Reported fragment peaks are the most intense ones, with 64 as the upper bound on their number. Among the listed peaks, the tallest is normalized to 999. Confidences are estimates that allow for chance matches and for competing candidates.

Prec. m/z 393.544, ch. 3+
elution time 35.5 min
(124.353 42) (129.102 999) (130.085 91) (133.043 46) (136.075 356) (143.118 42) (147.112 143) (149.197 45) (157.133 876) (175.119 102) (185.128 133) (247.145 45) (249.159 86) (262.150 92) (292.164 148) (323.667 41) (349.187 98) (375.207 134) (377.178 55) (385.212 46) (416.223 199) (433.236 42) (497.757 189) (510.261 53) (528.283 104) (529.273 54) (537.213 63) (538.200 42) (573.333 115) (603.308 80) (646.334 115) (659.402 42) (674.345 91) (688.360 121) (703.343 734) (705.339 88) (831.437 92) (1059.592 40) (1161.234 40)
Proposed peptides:
  AIYKGPSSPMK [confident, 99%]
PTMs: none; Bonds covered: 6 of 10; Order taken from the database: A1-I2, P6-S8, P9-M10
Peak identities: 129.102 = y1-H2O | 130.085 = y1-NH3 | 136.075 = imm Y | 147.112 = y1 | 157.133 = a2 | 185.128 = b2 | 292.164 = int(YK) | 323.667 = y6++ | 349.187 = int(YKG) | 375.207 = y3 | 416.223 = y8++ | 497.757 = y9++ | 703.343 = y7 | 831.437 = y8

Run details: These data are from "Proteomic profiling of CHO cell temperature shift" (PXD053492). Species of origin: Cricetulus griseus. Sample conditions: strain: CHO-K1 (monoclonal antibody producing); material: cells; medium: SFM-II; treatment: temperature shift to 31 °C. The protease used was trypsin. Mass spectrometer: Orbitrap Eclipse. Fragmentation method: HCD.